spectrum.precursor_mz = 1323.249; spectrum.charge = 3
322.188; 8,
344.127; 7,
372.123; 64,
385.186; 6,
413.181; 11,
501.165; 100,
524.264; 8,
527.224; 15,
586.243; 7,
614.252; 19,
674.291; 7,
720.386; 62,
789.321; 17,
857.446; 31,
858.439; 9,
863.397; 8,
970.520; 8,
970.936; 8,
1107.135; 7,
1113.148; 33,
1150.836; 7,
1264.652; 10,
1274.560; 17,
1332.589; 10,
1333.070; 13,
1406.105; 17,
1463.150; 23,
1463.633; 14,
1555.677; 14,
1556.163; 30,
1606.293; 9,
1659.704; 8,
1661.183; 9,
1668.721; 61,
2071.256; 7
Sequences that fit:
  C[Carbamidomethyl]VEELPEWNFDGSSTFQSEGSNSDMYLHPVAMFR via the M+1 peak | 85%
  other | 15%
Modified residues: carbamidomethylation on C1
Matched intensity: 39%
Bonds covered: 8 of 33
Protein match: Glutamine synthetase (Glul, P15105)
Location: 53-86
Taxon: Mus musculus
Observed mass: 3966.725 Da (M+1 peak)
Order not fixed by the main ion series: C1-L5, P6-E7, W8-D11, G12-Q17, S18-L27, P29-V30, A31-M32, F33-R34
Fragment assignments:
y2	322.188
internal PEW	413.181
y4	524.264
internal PEWN	527.224
internal PEWNF	674.291
y6	720.386
internal PEWNFD	789.321
y7	857.446
y17 2+	970.936
y23 2+	1274.560
y27 2+	1555.677
y29-H2O 2+	1659.704
y29 2+	1668.721

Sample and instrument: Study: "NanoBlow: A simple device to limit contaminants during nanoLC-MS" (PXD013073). The biological source of the sample is Mus musculus. Recorded for this sample: material: brain tryptic digest; dose: 100 ng peptide injected. Protease used: trypsin. Mass spectrometer Q Exactive, fragmentation HCD.